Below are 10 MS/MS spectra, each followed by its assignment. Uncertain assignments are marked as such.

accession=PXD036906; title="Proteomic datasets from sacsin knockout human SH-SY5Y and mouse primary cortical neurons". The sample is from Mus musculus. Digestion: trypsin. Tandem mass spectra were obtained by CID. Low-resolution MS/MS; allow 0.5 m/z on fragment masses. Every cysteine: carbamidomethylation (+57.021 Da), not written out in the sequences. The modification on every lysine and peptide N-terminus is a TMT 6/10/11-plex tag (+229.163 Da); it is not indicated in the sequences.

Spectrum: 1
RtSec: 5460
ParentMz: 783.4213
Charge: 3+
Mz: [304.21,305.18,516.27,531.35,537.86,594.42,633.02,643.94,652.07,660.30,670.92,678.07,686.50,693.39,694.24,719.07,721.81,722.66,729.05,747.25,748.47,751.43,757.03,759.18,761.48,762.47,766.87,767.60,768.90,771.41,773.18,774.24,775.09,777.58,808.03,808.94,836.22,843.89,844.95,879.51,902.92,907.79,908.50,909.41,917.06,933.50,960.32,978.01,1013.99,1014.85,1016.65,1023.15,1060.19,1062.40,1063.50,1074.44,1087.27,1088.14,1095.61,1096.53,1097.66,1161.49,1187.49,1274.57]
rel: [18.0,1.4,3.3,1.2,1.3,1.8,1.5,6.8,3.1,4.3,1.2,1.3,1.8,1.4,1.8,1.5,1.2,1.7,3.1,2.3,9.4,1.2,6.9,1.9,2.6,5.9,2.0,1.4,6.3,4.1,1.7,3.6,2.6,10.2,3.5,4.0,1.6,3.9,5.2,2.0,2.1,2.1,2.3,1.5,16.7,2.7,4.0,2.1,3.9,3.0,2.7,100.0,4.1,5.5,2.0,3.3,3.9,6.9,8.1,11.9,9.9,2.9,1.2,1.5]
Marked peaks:
y2 +ER 304.21
y4 +PD 516.27
y7 +NSK 1074.44
y9++ +VI 643.94
y12++ +SWE 844.95
y15++ +LTE 1016.65
b4 660.30
b5 +S 747.25
b6 +W 933.50
b7 +E 1062.40
b8 +V 1161.49
b9 +I 1274.57
b12++ +NSK 917.06
b14++ +PD 1023.15
precursor-H2O+++ 777.58
b7 13C 1063.50
Suggested sequence: SLTESWEVINSKPDER (almost certain)

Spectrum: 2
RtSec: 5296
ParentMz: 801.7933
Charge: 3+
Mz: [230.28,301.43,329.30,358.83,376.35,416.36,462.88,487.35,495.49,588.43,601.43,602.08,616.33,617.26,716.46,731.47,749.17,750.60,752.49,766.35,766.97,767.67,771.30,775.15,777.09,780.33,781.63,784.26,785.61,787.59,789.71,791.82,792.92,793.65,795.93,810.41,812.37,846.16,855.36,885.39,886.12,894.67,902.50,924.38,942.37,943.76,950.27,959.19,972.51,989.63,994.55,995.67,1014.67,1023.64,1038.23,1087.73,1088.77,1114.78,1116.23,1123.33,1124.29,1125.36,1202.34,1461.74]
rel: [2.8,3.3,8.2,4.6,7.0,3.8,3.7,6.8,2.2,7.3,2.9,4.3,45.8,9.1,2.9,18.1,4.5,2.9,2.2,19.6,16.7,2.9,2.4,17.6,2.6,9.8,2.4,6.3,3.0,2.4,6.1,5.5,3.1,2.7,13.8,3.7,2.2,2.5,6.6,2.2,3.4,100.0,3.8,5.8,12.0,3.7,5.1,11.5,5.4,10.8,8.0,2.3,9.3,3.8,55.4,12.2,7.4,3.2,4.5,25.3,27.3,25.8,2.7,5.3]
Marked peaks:
y1 +K 376.35
y4 +ALR 716.46
y4++ 358.83
y6 +GE 902.50
y7 +S 989.63
y7++ 495.49
y9++ +LV 601.43
y11++ +PY 731.47
y12++ +S 775.15
y13++ +A 810.41
y14++ +A 846.16
y15++ +P 894.67
y16++ +E 959.19
y17++ +A 994.55
y18++ +S 1038.23
b1 +V 329.30
b2 +S 416.36
b3 +A 487.35
b4 +E 616.33
b14++ 780.33
b18++ 1014.67
a4 588.43
precursor-H2O+++ 795.93
b4 13C 617.26
Suggested sequence: VSAEPAASPYLVSGEALRK (almost certain)

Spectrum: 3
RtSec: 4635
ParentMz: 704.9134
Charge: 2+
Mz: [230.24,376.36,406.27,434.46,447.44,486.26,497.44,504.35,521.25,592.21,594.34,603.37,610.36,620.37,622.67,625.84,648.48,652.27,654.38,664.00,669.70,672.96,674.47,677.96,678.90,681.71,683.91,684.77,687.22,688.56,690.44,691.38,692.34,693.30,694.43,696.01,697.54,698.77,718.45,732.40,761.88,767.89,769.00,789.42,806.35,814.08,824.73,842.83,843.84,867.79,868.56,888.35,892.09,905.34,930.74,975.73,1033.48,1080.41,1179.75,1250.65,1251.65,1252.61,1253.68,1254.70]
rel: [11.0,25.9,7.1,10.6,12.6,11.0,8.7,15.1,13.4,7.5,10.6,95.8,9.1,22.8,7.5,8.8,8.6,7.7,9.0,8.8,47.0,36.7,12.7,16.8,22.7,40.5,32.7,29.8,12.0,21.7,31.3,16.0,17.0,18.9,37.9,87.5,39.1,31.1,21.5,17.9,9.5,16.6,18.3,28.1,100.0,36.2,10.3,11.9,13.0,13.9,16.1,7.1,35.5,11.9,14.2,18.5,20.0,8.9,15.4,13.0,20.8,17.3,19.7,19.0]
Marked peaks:
y1 +K 376.36
y2 +Q 504.35
y3 +V 603.37
y4 +D 718.45
y5 +A 789.42
b3 +GFS 521.25
b4 +V 620.37
b6 +AD 806.35
b7 +V 905.34
b8 +Q 1033.48
y2-H2O 486.26
a2 406.27
a4 592.21
precursor-H2O++ 696.01
Suggested sequence: GFSVADVQK (almost certain)

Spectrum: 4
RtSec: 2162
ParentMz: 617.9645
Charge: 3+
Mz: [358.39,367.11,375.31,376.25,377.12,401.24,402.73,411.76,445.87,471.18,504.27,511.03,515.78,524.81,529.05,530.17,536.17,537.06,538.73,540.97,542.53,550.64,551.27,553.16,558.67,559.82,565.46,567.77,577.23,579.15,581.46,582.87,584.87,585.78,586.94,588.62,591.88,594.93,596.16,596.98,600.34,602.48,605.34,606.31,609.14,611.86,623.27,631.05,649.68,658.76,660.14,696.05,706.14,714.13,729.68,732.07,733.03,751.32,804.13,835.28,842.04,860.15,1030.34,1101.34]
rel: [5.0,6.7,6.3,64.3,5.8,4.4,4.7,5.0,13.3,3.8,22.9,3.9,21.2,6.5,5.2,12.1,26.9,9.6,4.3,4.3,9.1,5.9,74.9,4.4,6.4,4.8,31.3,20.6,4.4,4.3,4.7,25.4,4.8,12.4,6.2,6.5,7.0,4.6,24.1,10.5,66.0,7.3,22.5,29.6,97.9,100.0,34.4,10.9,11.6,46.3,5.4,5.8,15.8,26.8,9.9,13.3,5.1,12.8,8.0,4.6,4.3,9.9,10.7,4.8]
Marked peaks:
y1 +K 376.25
y2 +C 536.17
y3 +S 623.27
y4 +Q 751.32
y7++ +PEA 524.81
y8++ +G 553.16
b4 660.14
b8 1030.34
b9 +A 1101.34
b9++ 551.27
b11++ +QS 658.76
y3-H2O 605.34
b11-H2O++ 649.68
b12-H2O++ 729.68
b8++ or y7-H2O++ 515.78
y3-NH3 or b10-H2O++ 606.31
precursor-H2O+++ 611.86
y1 13C 377.12
y2 13C 537.06
Suggested sequence: EADDSGPEAQSCK (almost certain)

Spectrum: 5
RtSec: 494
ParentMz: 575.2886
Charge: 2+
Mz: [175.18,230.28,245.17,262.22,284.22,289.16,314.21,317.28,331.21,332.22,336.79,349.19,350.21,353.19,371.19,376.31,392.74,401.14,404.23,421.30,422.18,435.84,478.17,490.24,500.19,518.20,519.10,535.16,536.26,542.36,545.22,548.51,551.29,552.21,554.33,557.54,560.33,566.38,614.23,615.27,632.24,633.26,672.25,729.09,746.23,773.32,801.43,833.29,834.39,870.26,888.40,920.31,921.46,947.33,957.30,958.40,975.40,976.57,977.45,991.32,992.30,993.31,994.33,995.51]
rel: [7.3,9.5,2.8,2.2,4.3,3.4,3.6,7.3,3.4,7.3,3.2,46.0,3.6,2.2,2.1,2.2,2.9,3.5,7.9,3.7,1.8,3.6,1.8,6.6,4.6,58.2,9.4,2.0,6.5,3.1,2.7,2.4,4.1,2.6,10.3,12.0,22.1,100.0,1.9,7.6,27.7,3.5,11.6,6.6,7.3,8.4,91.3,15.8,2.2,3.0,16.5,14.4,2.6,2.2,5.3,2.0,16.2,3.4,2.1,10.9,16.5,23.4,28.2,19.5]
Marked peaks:
y1 +R 175.18
y2 +S 262.22
y3 +S 349.19
y4 +E 478.17
y5 +G 535.16
y6 +P 632.24
y7 +N 746.23
y8 +S 833.29
b1 +S 317.28
b2 +S 404.23
b3 +N 518.20
b5 +PG 672.25
b6 +E 801.43
b7 +S 888.40
b8 +S 975.40
y2-NH3 245.17
y3-H2O 331.21
y6-H2O 614.23
b3-H2O 500.19
a1 289.16
a2 376.31
a3 490.24
a6 773.32
precursor-H2O++ 566.38
y3 13C 350.21
b3 13C 519.10
y6 13C 633.26
y8 13C 834.39
b8 13C 976.57
Suggested sequence: SSNPGESSR (almost certain)

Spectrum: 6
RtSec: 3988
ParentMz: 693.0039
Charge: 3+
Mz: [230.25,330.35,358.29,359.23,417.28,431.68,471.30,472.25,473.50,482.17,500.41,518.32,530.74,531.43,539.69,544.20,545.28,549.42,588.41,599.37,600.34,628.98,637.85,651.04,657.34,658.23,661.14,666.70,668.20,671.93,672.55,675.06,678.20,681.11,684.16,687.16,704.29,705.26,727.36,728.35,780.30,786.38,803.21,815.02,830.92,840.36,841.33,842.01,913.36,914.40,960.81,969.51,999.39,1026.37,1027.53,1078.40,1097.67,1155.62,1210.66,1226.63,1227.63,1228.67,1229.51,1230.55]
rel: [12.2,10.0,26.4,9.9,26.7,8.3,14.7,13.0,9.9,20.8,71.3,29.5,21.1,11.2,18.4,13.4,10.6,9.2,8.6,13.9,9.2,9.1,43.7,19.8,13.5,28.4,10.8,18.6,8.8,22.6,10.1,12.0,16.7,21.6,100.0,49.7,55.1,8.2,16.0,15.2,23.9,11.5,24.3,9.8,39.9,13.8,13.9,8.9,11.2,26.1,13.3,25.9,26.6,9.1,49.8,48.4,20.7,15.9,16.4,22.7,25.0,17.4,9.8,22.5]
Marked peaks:
y3 +NQR 417.28
y4 +T 518.32
y5 +W 704.29
y6 +V 803.21
y8 +PV 999.39
y8++ 500.41
b7 1078.40
b7++ 539.69
b8++ +P 588.41
b9++ +V 637.85
b12++ +VWT 830.92
y6-NH3 786.38
b9-H2O++ 628.98
b11++ or y13++ 780.30
y5 13C 705.26
Suggested sequence: CETQNTDPVVWTNQR (highly likely)

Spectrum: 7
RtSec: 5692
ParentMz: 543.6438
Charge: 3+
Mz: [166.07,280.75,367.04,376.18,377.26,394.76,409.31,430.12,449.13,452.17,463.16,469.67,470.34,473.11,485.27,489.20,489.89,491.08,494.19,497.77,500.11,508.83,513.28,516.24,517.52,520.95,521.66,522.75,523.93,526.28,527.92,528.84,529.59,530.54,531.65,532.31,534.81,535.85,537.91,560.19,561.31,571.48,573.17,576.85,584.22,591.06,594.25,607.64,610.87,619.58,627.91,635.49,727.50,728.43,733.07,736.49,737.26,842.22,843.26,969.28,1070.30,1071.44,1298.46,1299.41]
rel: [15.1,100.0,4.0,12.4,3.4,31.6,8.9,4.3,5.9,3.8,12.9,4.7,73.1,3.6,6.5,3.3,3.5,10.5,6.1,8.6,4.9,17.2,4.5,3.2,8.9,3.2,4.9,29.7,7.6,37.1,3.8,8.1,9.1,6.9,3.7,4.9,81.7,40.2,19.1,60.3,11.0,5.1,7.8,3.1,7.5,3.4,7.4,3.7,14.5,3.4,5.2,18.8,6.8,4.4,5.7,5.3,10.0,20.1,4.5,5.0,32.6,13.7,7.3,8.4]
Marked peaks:
y5 560.19
y5++ 280.75
y7++ +VE 394.76
y8++ +D 452.17
y9++ +L 508.83
b8-H2O++ 526.28
precursor-H2O+++ 537.91
y5 13C 561.31
Suggested sequence: NVVALDVEVATNR (more likely than not)

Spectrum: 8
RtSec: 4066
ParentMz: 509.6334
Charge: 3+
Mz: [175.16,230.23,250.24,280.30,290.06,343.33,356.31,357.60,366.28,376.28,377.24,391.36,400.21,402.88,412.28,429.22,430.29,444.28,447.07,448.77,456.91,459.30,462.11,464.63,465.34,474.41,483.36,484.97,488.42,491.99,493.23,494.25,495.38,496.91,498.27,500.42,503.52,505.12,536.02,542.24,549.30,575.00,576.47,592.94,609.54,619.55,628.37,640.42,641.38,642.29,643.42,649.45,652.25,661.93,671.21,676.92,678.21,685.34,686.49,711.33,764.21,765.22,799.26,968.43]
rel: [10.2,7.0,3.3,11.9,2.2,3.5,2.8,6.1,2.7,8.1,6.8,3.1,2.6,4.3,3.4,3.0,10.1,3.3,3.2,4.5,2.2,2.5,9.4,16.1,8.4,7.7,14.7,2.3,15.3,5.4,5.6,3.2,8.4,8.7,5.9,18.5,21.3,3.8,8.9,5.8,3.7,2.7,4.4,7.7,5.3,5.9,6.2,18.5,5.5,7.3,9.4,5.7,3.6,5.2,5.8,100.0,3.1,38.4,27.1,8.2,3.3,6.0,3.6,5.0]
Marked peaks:
y1 +R 175.16
y2 +D 290.06
y4++ +LR 280.30
y7++ +AQE 444.28
y9++ +PL 549.30
y10++ +S 592.94
b1 +L 343.33
b2 +S 430.29
b4 +PL 640.42
b5 +A 711.33
b7 +QE 968.43
b9++ +LR 619.55
b10++ +D 676.92
y3-NH3 429.22
b2-H2O 412.28
b4 13C 641.38
Suggested sequence: LSPLAQELRDR (almost certain)

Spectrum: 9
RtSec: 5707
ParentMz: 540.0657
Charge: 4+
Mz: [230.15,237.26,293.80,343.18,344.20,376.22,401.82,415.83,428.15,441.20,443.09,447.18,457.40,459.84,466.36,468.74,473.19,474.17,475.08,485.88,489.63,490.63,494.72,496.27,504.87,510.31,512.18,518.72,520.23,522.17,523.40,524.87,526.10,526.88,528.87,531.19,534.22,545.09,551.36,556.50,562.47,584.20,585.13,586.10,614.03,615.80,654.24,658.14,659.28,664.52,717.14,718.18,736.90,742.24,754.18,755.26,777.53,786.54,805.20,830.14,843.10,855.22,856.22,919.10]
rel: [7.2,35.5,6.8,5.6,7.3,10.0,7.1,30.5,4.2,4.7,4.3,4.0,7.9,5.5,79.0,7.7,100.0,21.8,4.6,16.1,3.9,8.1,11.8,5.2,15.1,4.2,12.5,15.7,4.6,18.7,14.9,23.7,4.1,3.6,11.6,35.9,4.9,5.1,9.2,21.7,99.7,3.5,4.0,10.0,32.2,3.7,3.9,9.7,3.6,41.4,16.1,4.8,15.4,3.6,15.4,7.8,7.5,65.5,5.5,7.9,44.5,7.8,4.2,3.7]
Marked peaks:
y1 +K 376.22
y2 +P 473.19
y2++ 237.26
y3 +I 586.10
y7++ 528.87
y9++ +GI 614.03
y10++ +T 664.52
b5 717.14
b6 +I 830.14
b8++ +TG 494.72
b9++ +I 551.36
b10++ +E 615.80
b12++ +EI 736.90
b13++ +V 786.54
b14++ +I 843.10
b4-H2O 584.20
b8-H2O++ 485.88
y2 13C 474.17
b5 13C 718.18
Suggested sequence: VEGSDITGIEEIVIPK (almost certain)

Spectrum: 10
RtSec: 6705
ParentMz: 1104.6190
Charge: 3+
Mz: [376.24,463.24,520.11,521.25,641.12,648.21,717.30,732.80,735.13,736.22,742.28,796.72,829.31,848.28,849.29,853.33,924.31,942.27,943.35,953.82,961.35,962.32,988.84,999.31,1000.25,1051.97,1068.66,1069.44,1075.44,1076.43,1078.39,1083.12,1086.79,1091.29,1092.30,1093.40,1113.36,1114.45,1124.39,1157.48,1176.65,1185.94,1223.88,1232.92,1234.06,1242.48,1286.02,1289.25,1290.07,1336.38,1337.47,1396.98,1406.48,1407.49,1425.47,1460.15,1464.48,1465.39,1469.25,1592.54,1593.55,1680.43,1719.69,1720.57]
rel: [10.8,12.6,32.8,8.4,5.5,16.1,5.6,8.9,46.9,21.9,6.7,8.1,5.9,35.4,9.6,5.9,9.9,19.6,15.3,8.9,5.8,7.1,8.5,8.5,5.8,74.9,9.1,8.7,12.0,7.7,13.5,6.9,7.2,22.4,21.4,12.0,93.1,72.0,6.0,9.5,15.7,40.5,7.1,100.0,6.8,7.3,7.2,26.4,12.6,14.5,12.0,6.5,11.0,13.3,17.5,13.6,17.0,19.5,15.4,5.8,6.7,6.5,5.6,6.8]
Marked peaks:
y3 +GSK 520.11
y4 +Q 648.21
y5 +S 735.13
y6 +L 848.28
y7 +I 961.35
y8 +N 1075.44
y10 +CT 1336.38
y11 +Q 1464.48
y11++ 732.80
y12 +Q 1592.54
y12++ 796.72
y13++ +L 853.33
y15++ +SL 953.82
y17++ +PV 1051.97
y19++ +NP 1157.48
y20++ +G 1185.94
y21++ +I 1242.48
y22++ +S 1286.02
b4 641.12
b5 +T 742.28
b6 +S 829.31
b7 +I 942.27
b8 +G 999.31
b9 +N 1113.36
b12 +PPV 1406.48
b15 +SLL 1719.69
b17++ +QQ 988.84
b18++ +C 1068.66
b21++ +TNI 1232.92
b22++ +L 1289.25
b24++ +SQ 1396.98
b25++ +G 1425.47
y5-H2O 717.30
b16++ or b7-H2O 924.31
y3 13C 521.25
y5 13C 736.22
y6 13C 849.29
b8 13C 1000.25
y8 13C 1076.43
b9 13C 1114.45
y10 13C 1337.47
y12 13C 1593.55
b15 13C 1720.57
Suggested sequence: VQLATSIGNPPVSLLQQCTNILSQGSK (almost certain)